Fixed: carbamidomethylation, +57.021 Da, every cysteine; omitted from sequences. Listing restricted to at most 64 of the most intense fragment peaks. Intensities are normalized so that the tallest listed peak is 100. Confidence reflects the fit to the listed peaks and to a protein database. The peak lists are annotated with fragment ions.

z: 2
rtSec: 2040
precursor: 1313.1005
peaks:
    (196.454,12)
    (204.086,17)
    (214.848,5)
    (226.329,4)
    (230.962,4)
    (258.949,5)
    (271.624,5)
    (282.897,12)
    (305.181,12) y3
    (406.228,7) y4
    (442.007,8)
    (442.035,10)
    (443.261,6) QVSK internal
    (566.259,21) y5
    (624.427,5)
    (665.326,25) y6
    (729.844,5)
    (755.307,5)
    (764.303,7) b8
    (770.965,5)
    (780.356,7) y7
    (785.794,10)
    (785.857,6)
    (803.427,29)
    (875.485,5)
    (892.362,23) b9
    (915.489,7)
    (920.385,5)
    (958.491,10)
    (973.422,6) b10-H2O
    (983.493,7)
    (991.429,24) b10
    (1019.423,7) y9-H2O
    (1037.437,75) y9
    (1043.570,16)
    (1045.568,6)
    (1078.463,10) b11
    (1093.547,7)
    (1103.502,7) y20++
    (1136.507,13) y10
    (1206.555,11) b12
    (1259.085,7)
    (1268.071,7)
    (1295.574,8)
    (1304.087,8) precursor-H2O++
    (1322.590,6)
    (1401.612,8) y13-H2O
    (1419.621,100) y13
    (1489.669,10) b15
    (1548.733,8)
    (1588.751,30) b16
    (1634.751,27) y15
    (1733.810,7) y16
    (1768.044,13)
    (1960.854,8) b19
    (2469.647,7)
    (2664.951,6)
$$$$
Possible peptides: {"ASSSSSEQQVSKPGEVPCDVCTGTK": "90%"}
Share of listed intensity explained: 63%
Backbone bonds with an ion: 13 of 24
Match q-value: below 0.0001

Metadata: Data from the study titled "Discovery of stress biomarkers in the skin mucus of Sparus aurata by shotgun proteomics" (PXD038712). The sample derives from Sparus aurata. Gilthead seabream were exposed to mild and more intense levels of different stressors (overcrowding, repeated net-handling, hypoxia) in triplicate tanks, with four fish per tank sampled. Skin mucus proteomes were profiled by shotgun proteomics to find minimally invasive stress biomarkers and stress-related pathway changes. Conditions of this sample: material: skin mucus; treatment: hypoxia. Digestion protease: trypsin. The instrument used was Q Exactive.